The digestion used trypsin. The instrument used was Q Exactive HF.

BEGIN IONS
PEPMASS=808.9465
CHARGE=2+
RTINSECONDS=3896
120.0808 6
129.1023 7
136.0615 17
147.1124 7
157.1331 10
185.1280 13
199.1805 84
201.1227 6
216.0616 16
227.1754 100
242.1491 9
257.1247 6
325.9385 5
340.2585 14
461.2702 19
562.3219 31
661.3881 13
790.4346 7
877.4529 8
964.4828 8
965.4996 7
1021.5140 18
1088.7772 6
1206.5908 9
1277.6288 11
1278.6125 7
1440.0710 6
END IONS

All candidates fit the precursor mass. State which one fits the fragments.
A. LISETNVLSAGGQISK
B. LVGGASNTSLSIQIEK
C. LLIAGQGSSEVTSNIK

C fits best. Matched b and y fragment ions: 2 for A, 1 for B and 12 for C.

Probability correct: 0.99
Interpreted peaks: 129.1023: y1-H2O, 147.1124: y1, 157.1331: internal-IA-CO, 185.1280: internal-IA, 199.1805: a2, 201.1227: internal-VT, 227.1754: b2, 242.1491: internal-IAG, 257.1247: internal-AGQ, 340.2585: b3, 461.2702: y4, 562.3219: y5, 661.3881: y6, 790.4346: y7, 877.4529: y8, 964.4828: y9, 1021.5140: y10, 1206.5908: y12, 1277.6288: y13